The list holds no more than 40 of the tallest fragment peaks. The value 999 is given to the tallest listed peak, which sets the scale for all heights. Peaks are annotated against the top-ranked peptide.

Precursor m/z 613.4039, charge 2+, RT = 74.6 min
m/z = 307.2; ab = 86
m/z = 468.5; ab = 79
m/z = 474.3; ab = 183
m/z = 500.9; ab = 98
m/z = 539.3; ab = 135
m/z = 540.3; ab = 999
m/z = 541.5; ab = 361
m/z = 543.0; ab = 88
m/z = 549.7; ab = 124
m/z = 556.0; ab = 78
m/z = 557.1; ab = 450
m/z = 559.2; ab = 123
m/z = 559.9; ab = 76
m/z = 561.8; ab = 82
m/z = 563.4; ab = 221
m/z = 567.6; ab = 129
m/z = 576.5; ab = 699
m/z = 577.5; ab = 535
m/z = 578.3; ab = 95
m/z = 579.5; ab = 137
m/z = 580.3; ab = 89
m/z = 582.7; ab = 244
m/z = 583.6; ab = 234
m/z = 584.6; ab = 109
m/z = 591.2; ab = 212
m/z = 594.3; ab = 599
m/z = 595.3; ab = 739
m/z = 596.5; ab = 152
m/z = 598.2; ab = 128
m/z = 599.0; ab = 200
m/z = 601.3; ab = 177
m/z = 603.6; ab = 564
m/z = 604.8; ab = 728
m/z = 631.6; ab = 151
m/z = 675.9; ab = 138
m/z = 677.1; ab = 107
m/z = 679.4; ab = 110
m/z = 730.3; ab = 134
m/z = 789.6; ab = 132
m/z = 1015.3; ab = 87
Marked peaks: y3 +PGK(+6) 307.2 | y5 +QQ 563.4 | y7 +LI 789.6 | y10 2+ +PIL 557.1 | precursor-H2O 2+ 604.8
Sequence: IPILLIQQPGK(+6) (possible, 55%)

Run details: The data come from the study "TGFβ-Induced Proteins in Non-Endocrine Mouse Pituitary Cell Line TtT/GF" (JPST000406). The origin of the sample is Mus musculus. The sample: strain: TtT/GF; material: cultured cells; silac mix: vehicle (light) and TGFβ (heavy); fraction: fraction 23. The digest was prepared with trypsin. Recorded on LTQ Orbitrap. MS2 resolution: low (0.5 m/z tolerance).